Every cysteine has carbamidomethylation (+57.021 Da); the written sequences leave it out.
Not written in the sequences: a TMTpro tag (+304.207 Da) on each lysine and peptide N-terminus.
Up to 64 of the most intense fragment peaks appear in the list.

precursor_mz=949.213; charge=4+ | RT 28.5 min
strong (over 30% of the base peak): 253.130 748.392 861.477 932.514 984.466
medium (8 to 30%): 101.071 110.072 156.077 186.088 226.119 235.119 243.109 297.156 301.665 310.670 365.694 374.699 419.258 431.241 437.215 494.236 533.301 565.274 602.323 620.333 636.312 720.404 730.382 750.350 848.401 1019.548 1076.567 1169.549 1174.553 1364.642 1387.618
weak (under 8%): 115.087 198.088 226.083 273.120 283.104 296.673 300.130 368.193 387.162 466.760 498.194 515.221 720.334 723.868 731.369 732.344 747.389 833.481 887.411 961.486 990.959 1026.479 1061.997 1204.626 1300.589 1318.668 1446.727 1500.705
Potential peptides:
* NNSQIASGQNQPQAAAGSHQLSMGQPHNAAGPSPH (prob. 0.99)
PTMs: only the fixed ones
Formula: C150[13C]7H246N52[15N]2O54S
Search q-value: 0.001
Organism: Homo sapiens
Precursor neutral mass: 3792.823 Da
Cleavage: one end was not made by the enzyme
Peaks accounted for:
156.077	y1
253.130	y2
437.215	y4
494.236	y5
565.274	y6
636.312	y7
750.350	y8
887.411	y9
984.466	y10
1169.549	y12
1300.589	y13
1387.618	y14
1500.705	y15
990.959	y20++
1026.479	y21++
1061.997	y22++
1174.553	y24++
419.258	b1
533.301	b2
620.333	b3
748.392	b4
861.477	b5
932.514	b6
1019.548	b7
1076.567	b8
1204.626	b9
1318.668	b10
1446.727	b11
235.119	y2-H2O
732.344	y8-H2O
602.323	b3-H2O
730.382	b4-H2O
731.369	b4-NH3
833.481	a5
186.088	int(GQ)
226.119	int(QP)
243.109	int(QN)
273.120	int(SGQ)
297.156	int(PQA)
300.130	int(GQN)
368.193	int(PQAA)
387.162	int(SGQN)
101.071	imm. Q
110.072	imm. H

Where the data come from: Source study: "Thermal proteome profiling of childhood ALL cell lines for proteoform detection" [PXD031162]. Origin (species): Homo sapiens. Protein digestion was performed with trypsin. MS2 spectra: HCD, acquired on Q Exactive HF.